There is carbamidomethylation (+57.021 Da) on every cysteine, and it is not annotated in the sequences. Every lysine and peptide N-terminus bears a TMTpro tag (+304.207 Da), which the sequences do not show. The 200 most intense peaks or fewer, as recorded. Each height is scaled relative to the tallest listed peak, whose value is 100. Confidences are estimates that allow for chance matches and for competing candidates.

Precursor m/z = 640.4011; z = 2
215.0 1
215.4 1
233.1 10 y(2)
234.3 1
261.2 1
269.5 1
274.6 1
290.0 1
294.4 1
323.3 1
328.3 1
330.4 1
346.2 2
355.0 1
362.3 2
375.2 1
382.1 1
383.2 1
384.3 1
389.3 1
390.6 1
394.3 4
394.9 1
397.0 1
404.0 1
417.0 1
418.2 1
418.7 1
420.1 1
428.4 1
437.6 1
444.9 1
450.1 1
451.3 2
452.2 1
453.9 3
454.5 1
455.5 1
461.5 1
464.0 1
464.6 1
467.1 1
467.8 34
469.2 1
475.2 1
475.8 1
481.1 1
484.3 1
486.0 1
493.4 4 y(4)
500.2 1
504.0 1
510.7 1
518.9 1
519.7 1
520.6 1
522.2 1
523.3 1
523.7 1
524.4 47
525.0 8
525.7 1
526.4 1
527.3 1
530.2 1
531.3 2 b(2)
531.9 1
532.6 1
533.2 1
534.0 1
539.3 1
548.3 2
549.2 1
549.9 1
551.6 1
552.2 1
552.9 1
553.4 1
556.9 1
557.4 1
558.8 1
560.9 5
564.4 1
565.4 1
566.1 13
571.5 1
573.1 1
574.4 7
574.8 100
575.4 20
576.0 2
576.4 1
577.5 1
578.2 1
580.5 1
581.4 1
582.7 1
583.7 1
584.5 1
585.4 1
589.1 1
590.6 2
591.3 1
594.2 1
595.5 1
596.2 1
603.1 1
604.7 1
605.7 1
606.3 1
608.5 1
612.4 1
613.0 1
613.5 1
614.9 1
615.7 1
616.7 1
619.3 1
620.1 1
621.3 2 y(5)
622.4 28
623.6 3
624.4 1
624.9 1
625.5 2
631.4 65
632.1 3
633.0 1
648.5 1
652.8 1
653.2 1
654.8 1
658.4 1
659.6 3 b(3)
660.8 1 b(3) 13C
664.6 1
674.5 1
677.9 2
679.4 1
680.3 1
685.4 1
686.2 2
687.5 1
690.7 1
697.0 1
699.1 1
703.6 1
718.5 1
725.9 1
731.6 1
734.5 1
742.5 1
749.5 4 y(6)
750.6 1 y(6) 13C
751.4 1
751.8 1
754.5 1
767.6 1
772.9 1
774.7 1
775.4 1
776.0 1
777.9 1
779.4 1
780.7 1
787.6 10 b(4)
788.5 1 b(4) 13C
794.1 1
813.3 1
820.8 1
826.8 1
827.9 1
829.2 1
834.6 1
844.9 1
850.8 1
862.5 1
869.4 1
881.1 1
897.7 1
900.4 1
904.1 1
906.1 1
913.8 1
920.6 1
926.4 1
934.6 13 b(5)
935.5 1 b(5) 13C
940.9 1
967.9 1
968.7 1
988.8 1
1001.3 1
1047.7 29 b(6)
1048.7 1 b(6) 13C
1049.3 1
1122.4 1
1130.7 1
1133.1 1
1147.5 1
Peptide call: LIQQFLTL (99%)
Chemical formula: C55[13C]7H103N11[15N]2O15; Precursor mass error: +0.3 ppm; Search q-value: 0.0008; Source protein: Phosphatidate cytidylyltransferase 2 (Cds2, Q99L43); Protein's organism: Mus musculus; Termini: one end was not made by the enzyme; Residues whose order the peaks leave open: L1-I2, T7-L8

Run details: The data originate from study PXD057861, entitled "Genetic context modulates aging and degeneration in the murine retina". Source species: Mus musculus. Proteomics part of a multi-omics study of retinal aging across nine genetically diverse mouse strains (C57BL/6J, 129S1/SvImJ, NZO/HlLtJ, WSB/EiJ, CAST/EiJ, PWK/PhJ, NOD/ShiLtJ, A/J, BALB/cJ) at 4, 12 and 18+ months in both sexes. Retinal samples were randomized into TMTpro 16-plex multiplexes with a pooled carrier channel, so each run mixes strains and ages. Sample conditions: material: retina; mixed conditions: nine mouse strains at 4, 12 and 18 months, both sexes, plus pooled carrier channel. Digestion was done with trypsin. Precursors were fragmented using CID; instrument: Orbitrap Eclipse. Fragment tolerance: 0.5 m/z.